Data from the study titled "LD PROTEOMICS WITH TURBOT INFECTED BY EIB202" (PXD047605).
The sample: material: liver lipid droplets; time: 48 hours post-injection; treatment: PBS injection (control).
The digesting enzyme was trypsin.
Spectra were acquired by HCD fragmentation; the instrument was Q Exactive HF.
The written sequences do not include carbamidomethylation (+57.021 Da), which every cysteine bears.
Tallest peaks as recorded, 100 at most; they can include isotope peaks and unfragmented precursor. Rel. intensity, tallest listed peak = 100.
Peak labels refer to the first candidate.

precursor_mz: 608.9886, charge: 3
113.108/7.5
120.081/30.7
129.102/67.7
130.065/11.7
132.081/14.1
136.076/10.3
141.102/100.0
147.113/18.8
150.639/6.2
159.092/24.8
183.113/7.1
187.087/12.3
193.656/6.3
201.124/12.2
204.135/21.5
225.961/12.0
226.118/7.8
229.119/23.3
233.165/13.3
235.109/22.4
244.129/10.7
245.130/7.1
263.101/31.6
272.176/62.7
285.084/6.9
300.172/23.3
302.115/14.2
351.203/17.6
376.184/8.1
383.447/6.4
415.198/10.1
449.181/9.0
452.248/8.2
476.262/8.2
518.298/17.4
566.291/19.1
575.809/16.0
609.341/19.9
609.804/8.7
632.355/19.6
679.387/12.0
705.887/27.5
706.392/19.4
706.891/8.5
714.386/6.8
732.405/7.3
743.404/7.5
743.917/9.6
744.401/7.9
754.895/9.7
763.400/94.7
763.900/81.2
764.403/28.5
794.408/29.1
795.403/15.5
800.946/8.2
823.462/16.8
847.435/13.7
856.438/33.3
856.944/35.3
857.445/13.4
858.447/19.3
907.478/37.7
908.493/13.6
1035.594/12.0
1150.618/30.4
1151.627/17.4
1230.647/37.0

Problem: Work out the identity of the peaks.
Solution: 120.081 (imm. F), 129.102 (y1-H2O), 147.113 (y1), 159.092 (imm. W), 201.124 (internal ID-CO), 204.135 (y2), 229.119 (internal ID), 235.109 (internal DF-CO), 244.129 (internal DK), 263.101 (internal DF), 272.176 (a2), 300.172 (b2), 302.115 (internal WD), 351.203 (y3), 415.198 (b3), 449.181 (internal WDF), 452.248 (y4), 518.298 (y9²⁺), 566.291 (y5), 575.809 (y10²⁺), 632.355 (y11²⁺), 679.387 (y6), 705.887 (y12²⁺), 706.392 (y12²⁺+i), 706.891 (y12²⁺+2i), 754.895 (y13-NH3²⁺), 763.400 (y13²⁺), 763.900 (y13²⁺+i), 764.403 (y13²⁺+2i), 794.408 (y7), 847.435 (y14-H2O²⁺), 856.438 (y14²⁺), 856.944 (y14²⁺+i), 857.445 (y14²⁺+2i), 907.478 (y8), 1035.594 (y9), 1150.618 (y10), 1151.627 (y10+i)

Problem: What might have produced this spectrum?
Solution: LWDFIDKLDINTFGK, 99%